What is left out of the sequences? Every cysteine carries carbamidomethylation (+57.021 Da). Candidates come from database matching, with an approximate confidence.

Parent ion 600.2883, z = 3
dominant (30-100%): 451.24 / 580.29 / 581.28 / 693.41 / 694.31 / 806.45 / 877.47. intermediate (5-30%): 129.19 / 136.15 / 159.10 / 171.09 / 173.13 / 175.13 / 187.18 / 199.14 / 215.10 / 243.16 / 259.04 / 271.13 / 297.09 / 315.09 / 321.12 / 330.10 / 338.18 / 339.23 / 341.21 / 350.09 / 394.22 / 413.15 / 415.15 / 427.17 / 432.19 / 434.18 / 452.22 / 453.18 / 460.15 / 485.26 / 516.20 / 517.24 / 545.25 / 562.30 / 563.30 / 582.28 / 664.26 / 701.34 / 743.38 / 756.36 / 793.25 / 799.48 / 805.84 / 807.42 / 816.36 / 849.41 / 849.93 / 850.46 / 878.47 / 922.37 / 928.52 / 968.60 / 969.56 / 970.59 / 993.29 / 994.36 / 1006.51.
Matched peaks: 175.13 (y1 +R), 338.18 (y2 +Y), 451.24 (y3 +L), 580.29 (y4 +E), 693.41 (y5 +L), 806.45 (y6 +L), 877.47 (y7 +A), 1006.51 (y8 +E), 187.18 (b2 +EG), 315.09 (b3 +Q), 664.26 (b6 +YGE), 793.25 (b7 +E), 922.37 (b8 +E), 993.29 (b9 +A), 321.12 (y2-17), 434.18 (y3-17), 562.30 (y4-18), 297.09 (b3-18), 460.15 (b4-18), 159.10 (a2), 136.15 (Y immonium), 452.22 (y3 isotope), 581.28 (y4 isotope), 694.31 (y5 isotope), 807.42 (y6 isotope), 878.47 (y7 isotope), 994.36 (b9 isotope)
Match: EGQYGEEEALLELYR
Estimated probability: 99%
Next best: none
Modified residues: none | Formula: C79H119N19O29 | Mass error: +0.5 ppm | Backbone bonds with an ion: 11 of 14 | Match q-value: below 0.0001 | Species: Trichodesmium erythraeum | Order not fixed by the main ion series: E1-G2, Y4-E6

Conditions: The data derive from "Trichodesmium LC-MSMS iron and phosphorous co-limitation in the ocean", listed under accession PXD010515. The sample comes from Trichodesmium erythraeum IMS101. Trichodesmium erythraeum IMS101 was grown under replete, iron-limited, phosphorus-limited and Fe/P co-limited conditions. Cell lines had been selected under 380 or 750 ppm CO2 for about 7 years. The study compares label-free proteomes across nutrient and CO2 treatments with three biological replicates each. The enzyme used for digestion was trypsin. These spectra were measured on Orbitrap Fusion. Fragment m/z values are accurate only to about 0.5.